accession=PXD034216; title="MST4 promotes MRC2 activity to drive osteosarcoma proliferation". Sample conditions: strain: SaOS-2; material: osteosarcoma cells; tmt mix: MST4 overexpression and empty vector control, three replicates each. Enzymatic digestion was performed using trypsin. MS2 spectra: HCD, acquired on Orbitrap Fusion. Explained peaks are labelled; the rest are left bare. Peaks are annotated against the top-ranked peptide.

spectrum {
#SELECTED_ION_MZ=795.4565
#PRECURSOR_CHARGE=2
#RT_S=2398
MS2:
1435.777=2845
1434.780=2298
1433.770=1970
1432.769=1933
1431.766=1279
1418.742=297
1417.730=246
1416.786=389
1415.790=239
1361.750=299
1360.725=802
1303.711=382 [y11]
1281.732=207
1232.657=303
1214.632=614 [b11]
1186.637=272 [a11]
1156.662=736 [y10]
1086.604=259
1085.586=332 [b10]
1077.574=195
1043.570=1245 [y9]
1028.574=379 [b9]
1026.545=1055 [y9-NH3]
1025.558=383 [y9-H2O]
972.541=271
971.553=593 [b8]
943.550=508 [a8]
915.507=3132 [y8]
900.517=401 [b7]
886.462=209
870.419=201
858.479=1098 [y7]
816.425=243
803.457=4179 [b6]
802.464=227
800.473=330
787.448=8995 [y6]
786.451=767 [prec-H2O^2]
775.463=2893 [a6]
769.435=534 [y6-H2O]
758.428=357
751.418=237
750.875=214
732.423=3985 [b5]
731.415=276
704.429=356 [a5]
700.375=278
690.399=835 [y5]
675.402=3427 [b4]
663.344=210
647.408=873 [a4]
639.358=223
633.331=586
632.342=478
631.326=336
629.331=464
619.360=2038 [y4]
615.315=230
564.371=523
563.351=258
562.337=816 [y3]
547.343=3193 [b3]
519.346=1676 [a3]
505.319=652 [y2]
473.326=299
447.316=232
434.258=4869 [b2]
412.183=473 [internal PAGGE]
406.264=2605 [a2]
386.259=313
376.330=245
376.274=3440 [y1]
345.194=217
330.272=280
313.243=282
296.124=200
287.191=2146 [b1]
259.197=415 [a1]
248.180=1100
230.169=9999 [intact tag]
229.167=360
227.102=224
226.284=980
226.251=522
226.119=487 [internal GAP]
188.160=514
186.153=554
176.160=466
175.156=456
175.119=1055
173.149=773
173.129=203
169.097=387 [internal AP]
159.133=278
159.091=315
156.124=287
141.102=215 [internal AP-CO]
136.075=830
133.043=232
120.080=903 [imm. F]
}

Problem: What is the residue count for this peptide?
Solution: 12 residues.

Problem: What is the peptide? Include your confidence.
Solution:
- (tmt)-GFLQGAPAGGEK(tmt), near certain, 99%

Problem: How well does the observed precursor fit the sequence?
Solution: The calculated m/z equals 795.4562; accordingly, the error equals +0.4 ppm.

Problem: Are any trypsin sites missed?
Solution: Zero missed sites.

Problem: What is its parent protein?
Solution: Zinc finger transcription factor Trps1 (TRPS1, Q9UHF7), residues 851 to 862.

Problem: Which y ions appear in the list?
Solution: y1, y2, y3, y4, y5, y6, y7, y8, y9, y10 and y11.